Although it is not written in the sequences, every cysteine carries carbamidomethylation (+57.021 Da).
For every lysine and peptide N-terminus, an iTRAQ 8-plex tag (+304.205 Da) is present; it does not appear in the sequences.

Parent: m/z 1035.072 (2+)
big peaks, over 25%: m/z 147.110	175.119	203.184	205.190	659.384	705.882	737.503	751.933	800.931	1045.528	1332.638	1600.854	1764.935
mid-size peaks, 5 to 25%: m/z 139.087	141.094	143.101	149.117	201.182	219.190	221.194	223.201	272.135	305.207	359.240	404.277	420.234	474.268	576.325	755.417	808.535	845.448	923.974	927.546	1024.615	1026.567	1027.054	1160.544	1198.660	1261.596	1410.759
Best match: KATDAEADVASLNR
Confidence: confident, 99%
Alternative assignments: n/a
Modifications: only the fixed ones | Theoretical neutral mass: 2068.1374 Da | Backbone bonds with an ion: 8 of 13 | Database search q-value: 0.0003 | Order not shown by the fragments: A5-E6, A7-D8, A10-N13
Marked peaks: y6 659.384 | y10 1045.528 | y13 1332.638 | b1 737.503 | y1 175.119 | b8++ 705.882 | b4 1024.615 | y8 845.448 | y12 1261.596 | parent-NH3++ 1026.567 | b8 1410.759 | y2-NH3 272.135 | b9++ 755.417 | y11 1160.544 | b2 808.535

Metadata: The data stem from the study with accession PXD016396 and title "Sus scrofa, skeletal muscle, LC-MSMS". The sample is from Sus scrofa domesticus. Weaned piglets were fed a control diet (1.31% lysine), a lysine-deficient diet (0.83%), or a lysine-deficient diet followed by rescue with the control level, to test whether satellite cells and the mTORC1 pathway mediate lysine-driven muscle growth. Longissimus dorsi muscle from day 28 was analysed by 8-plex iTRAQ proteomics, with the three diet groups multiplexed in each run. The sample: run type: fraction series; strain: Duroc x Landrace x Large White crossbred; material: longissimus dorsi skeletal muscle; multiplexed diets: control (1.31% lysine), lysine deficiency (0.83% lysine), lysine rescue, pooled reference; fraction: 8. The enzyme used for digestion was trypsin. Which instrument and fragmentation? Orbitrap Fusion and HCD.